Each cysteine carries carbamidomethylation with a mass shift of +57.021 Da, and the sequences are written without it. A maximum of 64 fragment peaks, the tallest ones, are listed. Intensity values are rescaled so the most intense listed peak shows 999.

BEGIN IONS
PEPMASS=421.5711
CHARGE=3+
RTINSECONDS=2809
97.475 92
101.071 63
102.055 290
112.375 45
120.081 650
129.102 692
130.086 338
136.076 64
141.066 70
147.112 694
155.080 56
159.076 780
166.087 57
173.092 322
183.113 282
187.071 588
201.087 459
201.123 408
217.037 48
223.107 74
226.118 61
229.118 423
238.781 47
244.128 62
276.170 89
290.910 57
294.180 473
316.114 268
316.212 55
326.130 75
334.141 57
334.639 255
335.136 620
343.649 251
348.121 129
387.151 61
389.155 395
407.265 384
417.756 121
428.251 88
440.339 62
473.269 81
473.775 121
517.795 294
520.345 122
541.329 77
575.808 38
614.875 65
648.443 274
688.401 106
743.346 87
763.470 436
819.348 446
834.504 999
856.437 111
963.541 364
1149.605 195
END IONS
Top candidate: LDAEADKILFK, 99%
Modified residues: none
Formula: C58H95N13O18
Error: -0.3 ppm
Explained intensity: 73%
Cleavages seen: 10 of 10
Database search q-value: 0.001
Neutral mass: 1261.691 Da
Explained peaks: 147.112 [y1]; 294.180 [y2]; 407.265 [y3]; 520.345 [y4]; 648.443 [y5]; 763.470 [y6]; 834.504 [y7]; 417.756 [y7²⁺]; 963.541 [y8]; 517.795 [y9²⁺]; 1149.605 [y10]; 229.118 [b2]; 743.346 [b7]; 856.437 [b8]; 129.102 [y1-H2O]; 130.086 [y1-NH3]; 276.170 [y2-H2O]; 316.212 [y5-NH3²⁺]; 473.269 [y8-H2O²⁺]; 201.123 [a2]; 159.076 [int DA-CO]; 173.092 [int AE-CO]; 187.071 [int DA]; 201.087 [int AE]; 244.128 [int DK]; 316.114 [int DAE]; 387.151 [int DAEA]; 428.251 [int ADKI]; 102.055 [imm. E]; 120.081 [imm. F]

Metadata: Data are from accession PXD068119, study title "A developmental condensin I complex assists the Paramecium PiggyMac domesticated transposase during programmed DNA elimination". The sample material stems from Paramecium tetraurelia. The study asks how the Paramecium PiggyMac (Pgm) domesticated transposase and its PgmL partners are targeted during programmed DNA elimination. Proximity labelling proteomes of Pgm and PgmL4a revealed condensin I subunits, and immunoprecipitations of a developmental condensin tested its physical links to the cleavage machinery. The sample was digested using trypsin. MS/MS acquired on timsTOF Pro 2.